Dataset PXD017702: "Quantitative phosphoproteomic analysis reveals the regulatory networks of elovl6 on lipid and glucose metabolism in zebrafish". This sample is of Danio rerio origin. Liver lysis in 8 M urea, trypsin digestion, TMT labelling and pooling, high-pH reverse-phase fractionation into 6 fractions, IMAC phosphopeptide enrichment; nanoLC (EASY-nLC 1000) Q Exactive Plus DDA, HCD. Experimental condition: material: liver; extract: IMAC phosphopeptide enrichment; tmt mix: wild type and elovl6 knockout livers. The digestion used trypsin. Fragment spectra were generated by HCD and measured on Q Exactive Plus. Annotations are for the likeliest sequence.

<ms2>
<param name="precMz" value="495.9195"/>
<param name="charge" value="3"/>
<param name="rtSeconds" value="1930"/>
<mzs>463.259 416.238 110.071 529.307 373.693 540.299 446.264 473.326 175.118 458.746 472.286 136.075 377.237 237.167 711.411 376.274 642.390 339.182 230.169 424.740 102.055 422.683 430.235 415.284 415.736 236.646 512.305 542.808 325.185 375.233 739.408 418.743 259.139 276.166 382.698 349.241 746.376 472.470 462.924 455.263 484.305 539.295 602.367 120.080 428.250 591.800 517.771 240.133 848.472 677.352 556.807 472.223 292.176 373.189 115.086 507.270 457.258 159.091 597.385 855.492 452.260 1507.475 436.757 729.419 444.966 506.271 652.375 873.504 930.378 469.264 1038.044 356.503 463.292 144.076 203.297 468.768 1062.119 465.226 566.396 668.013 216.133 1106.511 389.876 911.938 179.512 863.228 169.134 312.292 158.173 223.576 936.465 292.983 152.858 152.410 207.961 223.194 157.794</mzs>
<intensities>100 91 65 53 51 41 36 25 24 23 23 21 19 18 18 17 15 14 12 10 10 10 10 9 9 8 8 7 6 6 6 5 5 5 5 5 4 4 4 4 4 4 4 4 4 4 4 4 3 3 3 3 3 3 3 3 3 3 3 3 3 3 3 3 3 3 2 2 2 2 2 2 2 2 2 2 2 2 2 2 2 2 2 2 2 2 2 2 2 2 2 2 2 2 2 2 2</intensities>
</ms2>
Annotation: 175.118 y1, 276.166 y2, 375.233 y3, 472.286 y4, 236.646 y4(2+), 529.307 y5, 642.390 y6, 377.237 b1, 540.299 b2, 677.352 b3, 339.182 b3(2+), 422.683 b4(2+), 259.139 y2-NH3, 455.263 y4-NH3, 711.411 y7-H3PO4, 848.472 y8-H3PO4, 424.740 y8-H3PO4(2+), 506.271 y9-H3PO4(2+), 746.376 b4-H3PO4, 373.693 b4-H3PO4(2+), 430.235 b5-H3PO4(2+), 458.746 b6-H3PO4(2+), 507.270 b7-H3PO4(2+), 556.807 b8-H3PO4(2+), 349.241 a1, 512.305 a2, 463.259 parent-H3PO4(3+), 110.071 imm H, 120.080 imm F, 136.075 imm Y, 230.169 cleaved tag
Best candidate: [+229.1629]-FYHS[+79.9663]LGPVTR
How sure: 0.99
Theoretical neutral mass: 1484.7380 Da; Precursor error: -0.9 ppm; Bond coverage: 9 of 9; Protein: Ras-specific guanine nucleotide-releasing factor RalGPS2 (ralgps2, A0A8M1PH81); Residues: 430-439